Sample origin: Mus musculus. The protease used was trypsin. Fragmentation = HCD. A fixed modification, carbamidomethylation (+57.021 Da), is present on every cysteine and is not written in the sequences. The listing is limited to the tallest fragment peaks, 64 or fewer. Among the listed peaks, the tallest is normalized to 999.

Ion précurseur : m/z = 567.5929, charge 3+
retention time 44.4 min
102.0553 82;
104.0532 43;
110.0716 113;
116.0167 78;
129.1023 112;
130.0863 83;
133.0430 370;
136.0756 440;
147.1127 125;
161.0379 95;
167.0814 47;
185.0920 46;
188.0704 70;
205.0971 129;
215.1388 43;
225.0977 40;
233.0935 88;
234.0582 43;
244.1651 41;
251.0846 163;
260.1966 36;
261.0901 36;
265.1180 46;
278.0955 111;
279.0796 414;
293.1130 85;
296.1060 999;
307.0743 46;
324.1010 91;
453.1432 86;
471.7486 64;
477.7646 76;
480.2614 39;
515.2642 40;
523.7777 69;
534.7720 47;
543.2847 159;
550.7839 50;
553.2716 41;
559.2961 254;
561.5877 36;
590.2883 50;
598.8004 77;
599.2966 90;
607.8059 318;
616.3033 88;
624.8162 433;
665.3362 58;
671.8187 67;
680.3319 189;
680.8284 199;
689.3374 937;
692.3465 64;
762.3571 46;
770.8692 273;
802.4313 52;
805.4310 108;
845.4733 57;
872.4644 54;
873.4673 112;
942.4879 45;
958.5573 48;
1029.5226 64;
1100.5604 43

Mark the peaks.
553.27: y4+, 480.26: y7++ +HLR, 523.78: y8++ +S, 559.30: y9++ +A, 624.82: y10++ +M, 689.34: y11++ +E, 770.87: y12++ +Y, 324.10: b2+ +CY, 453.14: b3+ +E, 293.11: y2-NH3+, 692.35: y5-NH3+, 805.43: y6-NH3+, 942.49: y7-NH3+, 471.75: y7-NH3++, 1029.52: y8-NH3+, 515.26: y8-NH3++, 1100.56: y9-NH3+, 550.78: y9-NH3++, 616.30: y10-NH3++, 680.33: y11-H2O++, 680.83: y11-NH3++, 762.36: y12-NH3++, 133.04: a1+, 296.11: a2+, 561.59: parent-H2O+++, 225.10: internal SH, 233.09: internal EM-CO, 261.09: internal EM, 102.06: E immonium, 104.05: M immonium, 110.07: H immonium, 136.08: Y immonium

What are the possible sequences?
CYEMASHLRRSQY
ID confidence: high

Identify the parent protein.
Profilin-1 (Pfn1, P62962), residues 128 to 140.

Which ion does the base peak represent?
mz=296.1060; ion=a2+; description=the first 2 residues (CY), charge 1+, minus CO